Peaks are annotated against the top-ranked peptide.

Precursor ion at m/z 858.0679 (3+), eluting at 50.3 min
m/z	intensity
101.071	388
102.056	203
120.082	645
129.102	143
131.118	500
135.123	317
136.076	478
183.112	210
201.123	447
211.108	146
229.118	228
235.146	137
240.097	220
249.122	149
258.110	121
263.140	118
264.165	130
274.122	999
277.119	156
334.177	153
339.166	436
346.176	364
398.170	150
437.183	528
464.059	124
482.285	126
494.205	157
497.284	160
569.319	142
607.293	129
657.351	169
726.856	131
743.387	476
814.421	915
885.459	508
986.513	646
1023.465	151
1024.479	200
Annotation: 482.285 y4; 569.319 y5 +S; 743.387 y7 +SS; 814.421 y8 +A; 885.459 y9 +A; 986.513 y10 +T; 274.122 b2 +LC(cam); 437.183 b3 +Y; 607.293 b5 +VA; 135.123 y1-H2O; 264.165 y2-H2O; 183.112 int SL-H2O; 201.123 int SL; 229.118 int LD; 240.097 int EQ-H2O; 249.122 int FE-CO; 258.110 int EQ; 263.140 int YV; 277.119 int FE; 334.177 int YVA; 494.205 int C(cam)YVA; 101.071 imm. Q; 102.056 imm. E; 120.082 imm. F; 136.076 imm. Y
Sequences that fit:
- LC(cam)YVALDFEQEM(ox)ATAASSSSLEK(+6) [0.90]
PTMs: carbamidomethylation on C2, oxidation on M12 and a heavy SILAC label on K23; Elemental formula: C103[13C]6H172N26O41S2; Monoisotopic mass: 2571.1816 Da; Precursor mass error: +0.1 ppm; Cleavages seen: 9 of 22; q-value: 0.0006; Residues whose order the peaks leave open: L1-C2, V4-A5, L6-A13, S20-K23

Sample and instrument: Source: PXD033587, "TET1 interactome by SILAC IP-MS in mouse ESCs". This one is from Mus musculus. The sample: material: embryonic stem cells; silac mix: Tet1 FLAG IP (light) vs empty vector IP (heavy). The proteins underwent trypsin digestion. Peptides were fragmented with HCD and the spectra were recorded on LTQ Orbitrap Velos.